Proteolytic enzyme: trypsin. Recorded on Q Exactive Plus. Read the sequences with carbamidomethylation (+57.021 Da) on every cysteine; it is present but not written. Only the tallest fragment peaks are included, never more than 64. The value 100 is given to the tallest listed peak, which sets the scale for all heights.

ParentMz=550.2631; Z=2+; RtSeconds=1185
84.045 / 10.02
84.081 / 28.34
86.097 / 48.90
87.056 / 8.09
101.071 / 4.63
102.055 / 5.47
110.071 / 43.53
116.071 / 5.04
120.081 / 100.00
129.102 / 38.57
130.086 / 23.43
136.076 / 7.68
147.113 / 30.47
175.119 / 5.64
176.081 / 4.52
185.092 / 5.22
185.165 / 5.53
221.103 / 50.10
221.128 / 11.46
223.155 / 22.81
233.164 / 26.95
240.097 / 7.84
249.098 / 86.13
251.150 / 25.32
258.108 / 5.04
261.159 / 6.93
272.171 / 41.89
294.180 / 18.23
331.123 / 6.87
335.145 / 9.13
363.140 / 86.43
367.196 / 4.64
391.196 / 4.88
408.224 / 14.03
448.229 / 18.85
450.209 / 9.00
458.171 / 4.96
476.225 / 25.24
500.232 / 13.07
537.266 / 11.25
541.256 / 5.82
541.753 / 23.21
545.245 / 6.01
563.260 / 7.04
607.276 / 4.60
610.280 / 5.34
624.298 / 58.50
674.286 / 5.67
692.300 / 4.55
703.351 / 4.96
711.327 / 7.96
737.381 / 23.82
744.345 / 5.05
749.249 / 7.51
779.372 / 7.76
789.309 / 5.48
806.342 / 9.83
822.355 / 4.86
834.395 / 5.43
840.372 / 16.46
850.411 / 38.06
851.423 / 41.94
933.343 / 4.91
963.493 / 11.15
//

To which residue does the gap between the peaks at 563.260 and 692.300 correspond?
That is a gap of 129.040, so it matches glutamate (E) (residue mass 129.043).

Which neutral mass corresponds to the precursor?
1098.512 Da, found by subtracting 1.00728 from the m/z and multiplying the difference by 2.

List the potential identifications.
(-17.03)-QHNLSENFK [very strong, 99%]

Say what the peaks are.
- y(1), 147.113
- y(2), 294.180
- y(3), 408.224
- y(4), 537.266
- y(5), 624.298
- y(6), 737.381
- y(7), 851.423
- b(2), 249.098
- b(3), 363.140
- b(4), 476.225
- b(5), 563.260
- b(6), 692.300
- b(7), 806.342
- y(1)-H2O, 129.102
- y(1)-NH3, 130.086
- y(3)-NH3, 391.196
- y(5)-NH3, 607.276
- y(7)-NH3, 834.395
- b(5)-H2O, 545.245
- b(6)-H2O, 674.286
- b(7)-NH3, 789.309
- a(1), 84.045
- a(2), 221.103
- a(3), 335.145
- a(4), 448.229
- precursor-H2O++, 541.256
- precursor-NH3++, 541.753
- int. SEN, 331.123
- immonium K-NH3, 84.081
- immonium L/I, 86.097
- immonium N, 87.056
- immonium Q, 101.071
- immonium E, 102.055
- immonium H, 110.071
- immonium F, 120.081

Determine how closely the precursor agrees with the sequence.
Error +2.0 ppm vs. calculated m/z 550.2620.